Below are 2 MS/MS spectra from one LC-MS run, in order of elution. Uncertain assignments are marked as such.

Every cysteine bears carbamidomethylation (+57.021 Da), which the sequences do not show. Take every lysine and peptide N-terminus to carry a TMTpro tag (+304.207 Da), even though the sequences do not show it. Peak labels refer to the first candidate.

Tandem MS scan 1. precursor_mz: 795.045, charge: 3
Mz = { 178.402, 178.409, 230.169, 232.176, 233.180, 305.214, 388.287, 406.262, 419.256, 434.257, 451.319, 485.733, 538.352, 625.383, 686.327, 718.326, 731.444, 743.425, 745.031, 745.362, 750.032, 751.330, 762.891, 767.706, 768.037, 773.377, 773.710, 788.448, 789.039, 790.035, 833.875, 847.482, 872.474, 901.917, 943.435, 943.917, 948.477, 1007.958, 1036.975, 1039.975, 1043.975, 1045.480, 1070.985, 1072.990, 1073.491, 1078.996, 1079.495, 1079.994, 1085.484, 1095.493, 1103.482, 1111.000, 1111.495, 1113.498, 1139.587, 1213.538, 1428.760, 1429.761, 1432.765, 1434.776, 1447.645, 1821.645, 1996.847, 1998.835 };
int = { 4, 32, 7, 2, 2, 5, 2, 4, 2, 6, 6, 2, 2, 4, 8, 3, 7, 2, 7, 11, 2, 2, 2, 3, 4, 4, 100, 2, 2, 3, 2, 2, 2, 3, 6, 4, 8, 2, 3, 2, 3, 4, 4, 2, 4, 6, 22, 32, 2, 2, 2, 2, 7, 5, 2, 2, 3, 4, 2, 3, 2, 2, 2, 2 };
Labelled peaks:
ion	m/z
y1	451.319
y2	538.352
y3	625.383
y4	788.448
y5	948.477
y6	1085.484
y7	1213.538
y9	1447.645
y12(2+)	901.917
b1	434.257
b5-CH4SO	872.474
a1	406.262
prec-CH4SO(3+)	773.710
prec-H2O(3+)	789.039
tag ion	305.214
Best match: EM(+15.99)QNLSFQDCYSSK and a sodium ion in place of a proton (+21.982 Da), position not fixed by the fragments, 40%

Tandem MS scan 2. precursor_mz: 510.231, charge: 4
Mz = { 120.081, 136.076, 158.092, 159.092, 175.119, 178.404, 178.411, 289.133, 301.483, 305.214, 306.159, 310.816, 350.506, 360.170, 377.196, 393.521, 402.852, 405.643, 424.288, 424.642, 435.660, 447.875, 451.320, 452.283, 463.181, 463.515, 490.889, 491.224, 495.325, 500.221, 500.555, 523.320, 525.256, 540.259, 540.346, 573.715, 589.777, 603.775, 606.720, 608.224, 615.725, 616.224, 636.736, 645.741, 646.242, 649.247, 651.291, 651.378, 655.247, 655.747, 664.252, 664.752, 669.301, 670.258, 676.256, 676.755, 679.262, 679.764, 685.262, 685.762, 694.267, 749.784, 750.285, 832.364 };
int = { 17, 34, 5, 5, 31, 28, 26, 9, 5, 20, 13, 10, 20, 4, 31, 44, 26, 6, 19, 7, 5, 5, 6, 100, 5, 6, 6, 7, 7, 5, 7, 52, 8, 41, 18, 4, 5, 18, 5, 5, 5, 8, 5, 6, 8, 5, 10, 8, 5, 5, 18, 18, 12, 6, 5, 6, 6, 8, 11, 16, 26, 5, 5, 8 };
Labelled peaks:
ion	m/z
y1	175.119
y2	306.159
y3	377.196
y4	540.259
y5	669.301
y6	832.364
y8(2+)	573.715
y10(2+)	645.741
y11(2+)	694.267
b1	452.283
b2	523.320
b3	651.378
y1-NH3	158.092
y2-NH3	289.133
y3-NH3	360.170
y5-H2O	651.291
y9-H2O(2+)	608.224
y10-H2O(2+)	636.736
y11-H2O(2+)	685.262
y12-NH3(2+)	749.784
a1	424.288
a2	495.325
Imm-F	120.081
Imm-Y	136.076
tag ion	305.214
y10(2+) 13C	646.242
y11-H2O(2+) 13C	685.762
y12-NH3(2+) 13C	750.285
Best match: FAQPGSFEYEYAMR with a calcium ion in place of two protons (+37.947 Da) (unlocalised), 90%

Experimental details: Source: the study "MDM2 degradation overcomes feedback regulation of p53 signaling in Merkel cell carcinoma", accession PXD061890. Source species: Homo sapiens. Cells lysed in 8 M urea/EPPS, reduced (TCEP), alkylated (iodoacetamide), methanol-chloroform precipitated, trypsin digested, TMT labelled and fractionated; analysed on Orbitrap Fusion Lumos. Digestion: trypsin. Fragmentation: HCD; instrument: Orbitrap Fusion Lumos.